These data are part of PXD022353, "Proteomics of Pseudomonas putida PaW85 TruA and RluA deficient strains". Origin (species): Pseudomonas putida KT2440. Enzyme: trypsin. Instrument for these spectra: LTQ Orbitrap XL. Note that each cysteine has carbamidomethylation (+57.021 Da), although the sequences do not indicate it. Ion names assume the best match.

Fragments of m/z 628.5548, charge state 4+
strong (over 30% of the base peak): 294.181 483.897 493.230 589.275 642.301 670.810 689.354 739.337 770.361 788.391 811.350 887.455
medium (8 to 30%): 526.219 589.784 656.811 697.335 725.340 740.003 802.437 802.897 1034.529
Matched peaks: 294.181 y2+ | 788.391 y6+ | 887.455 y7+ | 1034.529 y8+ | 802.897 y13++ | 642.301 b6+ | 770.361 b7+ | 589.275 b11++ | 670.810 b12++ | 739.337 b13++ | 493.230 b13+++ | 740.003 b19+++
Top hit: AMRPGEQHGVNYHFVVHEEFK, probable, 90%
Theoretical neutral mass: 2510.1913 Da
Precursor error: -0.5 ppm
Explained intensity: 64%
Bonds covered: 9 of 20
Observed mass: 2510.190 Da
Residues whose order the peaks leave open: A1-E6, G9-N11, V16-E19, F20-K21